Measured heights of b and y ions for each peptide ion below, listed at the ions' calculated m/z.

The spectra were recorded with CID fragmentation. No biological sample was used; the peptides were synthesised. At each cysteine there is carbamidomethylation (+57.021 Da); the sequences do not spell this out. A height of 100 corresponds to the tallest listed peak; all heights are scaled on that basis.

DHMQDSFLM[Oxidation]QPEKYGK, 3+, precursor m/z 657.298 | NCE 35
204.134	2	y2
248.150	1	y4^2+
253.093	18	b2
314.113	1	b5^2+
357.629	1	b6^2+
361.198	2	y6^2+
367.198	4	y3
384.134	10	b3
425.227	1	y7^2+
431.163	1	b7^2+
487.705	2	b8^2+
495.293	6	y4
498.745	6	y8^2+
512.192	3	b4
555.287	8	y9^2+
624.335	7	y5
625.252	8	b10^2+
627.219	11	b5
628.821	8	y10^2+
672.337	18	y11^2+
714.251	3	b6
721.388	31	y6
729.850	14	y12^2+
793.880	26	y13^2+
802.348	1	b13^2+
849.446	4	y7
859.400	100	y14^2+
861.320	10	b7
912.390	7	b15^2+
927.929	1	y15^2+
974.404	11	b8
996.482	6	y8
1109.566	1	y9
1121.439	2	b9
1249.498	3	b10
1256.634	1	y10
1343.666	1	y11
1458.693	1	y12
1475.593	1	b12
1603.688	1	b13

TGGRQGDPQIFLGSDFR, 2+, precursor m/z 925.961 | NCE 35
322.187	11	y2
372.199	1	b4
385.183	1	b8^2+
437.214	1	y3
449.212	1	b9^2+
500.258	1	b5
524.246	1	y4
541.785	1	y9^2+
557.279	1	b6
581.268	1	y5
590.311	1	y10^2+
635.831	1	b12^2+
664.341	1	b13^2+
672.306	100	b7
676.336	1	y12^2+
694.352	1	y6
740.365	1	y13^2+
765.371	1	b15^2+
769.359	1	b8
818.416	5	y14^2+
838.905	1	b16^2+
841.420	2	y7
875.437	1	y16^2+
954.504	1	y8
1010.501	1	b10
1082.563	1	y9
1157.570	1	b11
1179.616	99	y10
1270.654	1	b12
1294.643	1	y11
1327.675	1	b13
1351.664	1	y12
1414.707	1	b14
1479.723	1	y13
1529.734	20	b15
1676.803	1	b16

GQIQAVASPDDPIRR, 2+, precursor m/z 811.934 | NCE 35
299.171	2	b3
331.220	1	y2
427.230	2	b4
444.304	1	y3
478.251	1	y8^2+
498.267	4	b5
513.770	1	y9^2+
541.357	100	y4
563.304	2	y10^2+
597.336	12	b6
598.823	3	y11^2+
656.384	31	y5
662.852	1	y12^2+
668.373	12	b7
719.394	4	y13^2+
724.878	1	b14^2+
755.405	23	b8
771.411	1	y6
852.457	2	b9
868.464	3	y7
955.496	3	y8
967.484	6	b10
1026.533	3	y9
1082.511	24	b11
1125.601	1	y10
1179.564	3	b12
1196.638	2	y11
1292.648	1	b13
1324.697	1	y12
1448.749	7	b14

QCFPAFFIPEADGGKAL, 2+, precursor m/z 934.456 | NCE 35
289.096	3	b2
331.234	1	y3
388.255	1	y4
429.222	3	y9^2+
436.165	6	b3
445.277	7	y5
533.218	1	b4
559.298	3	y11^2+
560.304	8	y6
604.255	3	b5
631.341	9	y7
668.351	1	y13^2+
716.877	11	y14^2+
751.323	6	b6
760.384	8	y8
790.411	11	y15^2+
833.390	10	b15^2+
857.436	100	y9
868.909	22	b16^2+
870.427	7	y16^2+
898.392	16	b7
970.520	20	y10
1011.476	21	b8
1108.528	2	b9
1117.589	19	y11
1237.571	4	b10
1264.657	10	y12
1308.608	6	b11
1335.694	3	y13
1423.635	2	b12
1432.747	23	y14
1480.657	1	b13
1537.678	1	b14
1579.816	5	y15
1665.773	1	b15

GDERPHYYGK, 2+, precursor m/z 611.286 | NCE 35
204.134	2	y2
302.098	1	b3
367.198	5	y3
428.191	1	b7^2+
458.199	4	b4
460.741	8	y7^2+
509.723	4	b8^2+
525.262	100	y8^2+
530.261	9	y4
555.252	2	b5
667.320	1	y5
692.311	4	b6
764.373	6	y6
855.374	4	b7
920.474	1	y7
1018.438	6	b8
1075.459	3	b9

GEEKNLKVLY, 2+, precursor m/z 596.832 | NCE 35
182.081	11	y1
187.071	9	b2
279.630	1	b5^2+
295.165	45	y2
316.114	7	b3
318.210	1	y5^2+
336.172	1	b6^2+
375.231	1	y6^2+
394.234	5	y3
400.219	5	b7^2+
439.279	8	y7^2+
444.209	4	b4
449.753	23	b8^2+
503.800	64	y8^2+
506.295	100	b9^2+
522.329	16	y4
558.252	8	b5
568.322	9	y9^2+
635.413	6	y5
671.336	38	b6
749.456	20	y6
799.431	32	b7
877.551	8	y7
898.499	63	b8
1006.593	4	y8
1011.583	8	b9

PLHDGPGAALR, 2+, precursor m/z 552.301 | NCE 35
175.119	1	y1
211.144	1	b2
244.153	1	y5^2+
288.203	1	y2
292.679	1	y6^2+
309.156	1	b6^2+
321.190	1	y7^2+
337.666	1	b7^2+
348.203	6	b3
359.240	2	y3
373.185	1	b8^2+
408.704	1	b9^2+
430.277	1	y4
447.233	100	y9^2+
463.230	17	b4
465.246	1	b10^2+
487.299	1	y5
503.775	12	y10^2+
520.251	8	b5
584.352	9	y6
617.304	1	b6
641.373	34	y7
674.326	1	b7
745.363	2	b8
756.400	25	y8
816.400	1	b9
893.459	10	y9
929.484	3	b10
1006.543	1	y10

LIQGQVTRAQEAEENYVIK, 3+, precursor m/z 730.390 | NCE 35
227.175	13	b2
260.197	7	y2
355.234	17	b3
359.265	6	y3
383.211	2	y6^2+
412.255	3	b4
448.769	9	b8^2+
483.251	15	y8^2+
484.288	8	b9^2+
522.329	8	y4
540.314	13	b5
547.772	7	y9^2+
548.317	35	b10^2+
611.801	10	y10^2+
612.838	66	b11^2+
636.372	12	y5
639.382	22	b6
647.320	9	y11^2+
712.878	38	b13^2+
740.430	5	b7
765.414	32	y6
775.894	43	y13^2+
777.400	8	b14^2+
825.428	46	y14^2+
889.458	17	y15^2+
894.457	38	y7
896.531	10	b8
915.953	15	b16^2+
965.487	100	b17^2+
965.494	100	y8
967.568	14	b9
1038.540	2	y18^2+
1094.536	31	y9
1095.627	26	b10
1222.595	3	y10
1224.670	4	b11
1293.632	4	y11
1424.749	1	b13

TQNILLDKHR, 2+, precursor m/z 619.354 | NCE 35
175.119	4	y1
230.114	24	b2
312.178	37	y2
344.156	22	b3
391.238	9	y6^2+
440.273	74	y3
447.780	2	y7^2+
457.241	23	b4
463.769	2	b8^2+
504.801	45	y8^2+
532.298	7	b9^2+
555.300	55	y4
568.830	6	y9^2+
570.325	23	b5
668.384	53	y5
683.409	12	b6
781.468	100	y6
798.436	21	b7
894.552	21	y7
926.531	10	b8
1008.595	49	y8
1063.589	7	b9
1136.653	1	y9

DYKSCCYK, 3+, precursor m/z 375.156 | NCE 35
147.113	6	y1
204.100	2	b3^2+
247.616	2	b4^2+
279.098	7	b2
310.176	10	y2
327.631	5	b5^2+
359.138	21	y5^2+
407.193	4	b3
423.186	72	y6^2+
470.207	11	y3
489.178	6	b7^2+
494.225	3	b4
504.717	100	y7^2+
630.237	1	y4
654.255	1	b5
717.269	3	y5
814.286	1	b6

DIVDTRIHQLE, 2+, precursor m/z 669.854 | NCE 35
229.118	5	b2
261.145	2	y2
328.187	2	b3
389.203	5	y3
398.227	1	y6^2+
407.227	1	b7^2+
443.214	2	b4
448.751	8	y7^2+
475.756	8	b8^2+
506.265	5	y8^2+
526.262	20	y4
539.786	100	b9^2+
544.261	1	b5
555.799	24	y9^2+
596.328	67	b10^2+
612.341	12	y10^2+
639.346	4	y5
700.362	8	b6
795.447	4	y6
813.446	19	b7
896.495	14	y7
950.505	41	b8
1011.522	15	y8
1078.564	6	b9
1110.590	9	y9
1191.648	1	b10